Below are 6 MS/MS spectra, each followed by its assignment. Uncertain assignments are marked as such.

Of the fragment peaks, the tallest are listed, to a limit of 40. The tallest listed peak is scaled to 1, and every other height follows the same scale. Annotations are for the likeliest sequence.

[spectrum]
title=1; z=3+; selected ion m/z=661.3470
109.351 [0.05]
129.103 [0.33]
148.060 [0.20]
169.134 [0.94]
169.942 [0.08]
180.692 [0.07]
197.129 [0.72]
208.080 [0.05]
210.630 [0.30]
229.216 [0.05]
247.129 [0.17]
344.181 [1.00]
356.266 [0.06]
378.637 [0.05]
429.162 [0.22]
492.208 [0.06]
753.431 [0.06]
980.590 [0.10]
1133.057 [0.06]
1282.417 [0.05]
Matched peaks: 148.060: y1, 247.129: y2, 344.181: y3, 356.266: b3, 429.162: int. PTDD, 980.590: b9
Top hit: KVKPVSNVQPTDDMVPVE
Estimated probability: 90%
Runners-up: n/a
PTMs: none
Chemical formula: C86H144N22O29S
Precursor error: +0.1 ppm
Bonds covered: 5 of 17
Organism: Bacillus subtilis

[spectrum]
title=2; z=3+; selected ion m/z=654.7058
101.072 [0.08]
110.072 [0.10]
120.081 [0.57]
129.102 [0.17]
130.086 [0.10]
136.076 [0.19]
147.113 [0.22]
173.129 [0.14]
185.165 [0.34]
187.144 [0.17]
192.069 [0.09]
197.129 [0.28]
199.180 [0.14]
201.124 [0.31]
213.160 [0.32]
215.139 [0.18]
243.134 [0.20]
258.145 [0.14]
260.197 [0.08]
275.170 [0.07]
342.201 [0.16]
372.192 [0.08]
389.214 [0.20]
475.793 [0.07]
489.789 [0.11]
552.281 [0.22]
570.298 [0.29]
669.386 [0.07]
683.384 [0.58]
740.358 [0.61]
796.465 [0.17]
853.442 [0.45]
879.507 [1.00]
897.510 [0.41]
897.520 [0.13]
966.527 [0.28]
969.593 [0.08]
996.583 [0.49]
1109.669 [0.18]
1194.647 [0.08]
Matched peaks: 101.072: imm(Q), 129.102: y1-H2O, 130.086: y1-NH3, 136.076: imm(Y), 147.113: y1, 173.129: int. TV-CO, 185.165: int. VL-CO, 187.144: int. LT-CO, 197.129: int. LT-H2O, 201.124: int. TV, 213.160: int. VL, 215.139: int. LT, 243.134: int. EL, 258.145: y2-NH3, 275.170: y2, 389.214: y3, 489.789: b9-H2O 2+, 552.281: y4, 570.298: b5, 683.384: b6, 740.358: y6, 796.465: b7, 853.442: y7, 879.507: b8-H2O, 897.520: b8, 966.527: y8, 996.583: b9, 1109.669: b10
Top hit: RNELGILTVLLSTYNQK
Estimated probability: 99%
Runners-up: n/a
PTMs: none
Chemical formula: C87H148N24O27
Precursor error: +0.5 ppm
Bonds covered: 11 of 16
Organism: Bacillus subtilis

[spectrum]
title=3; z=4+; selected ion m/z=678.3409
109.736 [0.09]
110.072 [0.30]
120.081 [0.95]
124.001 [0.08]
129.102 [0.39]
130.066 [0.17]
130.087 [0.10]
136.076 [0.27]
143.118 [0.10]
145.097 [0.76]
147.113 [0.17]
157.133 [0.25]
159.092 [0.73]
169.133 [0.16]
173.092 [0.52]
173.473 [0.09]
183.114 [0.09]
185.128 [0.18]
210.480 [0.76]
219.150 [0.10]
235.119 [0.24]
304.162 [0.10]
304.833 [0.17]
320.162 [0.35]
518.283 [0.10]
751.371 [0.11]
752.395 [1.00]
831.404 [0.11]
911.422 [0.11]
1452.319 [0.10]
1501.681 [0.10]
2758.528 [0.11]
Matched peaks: 110.072: imm(H), 120.081: imm(F), 129.102: y1-H2O, 130.066: y2-NH3 2+, 130.087: y1-NH3, 136.076: imm(Y), 145.097: a2, 147.113: y1, 159.092: imm(W), 173.092: b2, 235.119: int. PH, 320.162: b3, 518.283: y4, 752.395: y6
Top hit: TAFVGVHTGHLGFYADWVPHEIEK
Estimated probability: 60%
Runners-up: n/a

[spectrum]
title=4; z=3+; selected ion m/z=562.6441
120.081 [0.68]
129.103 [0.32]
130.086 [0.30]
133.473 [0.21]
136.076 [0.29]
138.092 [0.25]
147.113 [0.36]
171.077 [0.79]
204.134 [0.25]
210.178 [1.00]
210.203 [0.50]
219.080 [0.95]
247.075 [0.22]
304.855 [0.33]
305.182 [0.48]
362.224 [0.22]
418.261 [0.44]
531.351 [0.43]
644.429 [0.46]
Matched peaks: 120.081: imm(F), 129.103: y1-H2O, 130.086: y1-NH3, 136.076: imm(Y), 147.113: y1, 204.134: y2, 219.080: a2, 247.075: b2, 305.182: y3, 418.261: y4, 531.351: y5, 644.429: y6
Top hit: DMFTYLSALILLTGK
Estimated probability: 99%
Runners-up: n/a
PTMs: none
Chemical formula: C79H128N16O22S
Precursor error: -0.3 ppm
Bonds covered: 7 of 14
Organism: Bacillus subtilis

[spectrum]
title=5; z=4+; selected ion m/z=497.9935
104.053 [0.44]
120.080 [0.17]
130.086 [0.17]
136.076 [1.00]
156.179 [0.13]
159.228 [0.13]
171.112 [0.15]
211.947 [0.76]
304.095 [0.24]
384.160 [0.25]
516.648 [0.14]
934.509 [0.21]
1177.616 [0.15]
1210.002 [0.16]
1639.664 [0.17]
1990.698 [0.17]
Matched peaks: 104.053: imm(M), 130.086: y1-NH3, 136.076: imm(Y), 304.095: int. DGM, 384.160: b3, 934.509: y8
Top hit: YGYPTADGMVESALHHIK
Estimated probability: 60%
Runners-up: n/a

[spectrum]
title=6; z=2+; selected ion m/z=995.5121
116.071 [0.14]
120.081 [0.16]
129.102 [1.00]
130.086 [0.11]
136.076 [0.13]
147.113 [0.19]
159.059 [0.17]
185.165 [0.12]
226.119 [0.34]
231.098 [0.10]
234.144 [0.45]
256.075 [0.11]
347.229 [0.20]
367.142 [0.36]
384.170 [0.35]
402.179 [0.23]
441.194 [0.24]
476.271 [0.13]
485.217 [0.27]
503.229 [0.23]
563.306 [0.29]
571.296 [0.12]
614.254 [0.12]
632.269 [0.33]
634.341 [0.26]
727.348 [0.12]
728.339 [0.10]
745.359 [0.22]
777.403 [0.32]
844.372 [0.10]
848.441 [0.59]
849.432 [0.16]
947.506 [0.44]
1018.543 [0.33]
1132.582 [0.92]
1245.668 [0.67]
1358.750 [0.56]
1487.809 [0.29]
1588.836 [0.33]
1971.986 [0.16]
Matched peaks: 129.102: y1-H2O, 130.086: y1-NH3, 147.113: y1, 234.144: y2, 347.229: y3, 476.271: y4, 563.306: y5, 634.341: y6
Top hit: [Acetyl]-MNKTELINAVAEASELSK
Estimated probability: 85%
Runners-up: n/a
PTMs: acetylation on the N-terminus
Chemical formula: C84H144N22O31S
Precursor error: +0.4 ppm
Bonds covered: 6 of 17
Organism: Bacillus subtilis

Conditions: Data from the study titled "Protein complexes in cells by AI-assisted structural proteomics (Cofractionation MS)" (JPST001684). The material is from Bacillus subtilis subsp. subtilis str. 168. Peptides were generated by digestion with trypsin. Instrument: Q Exactive.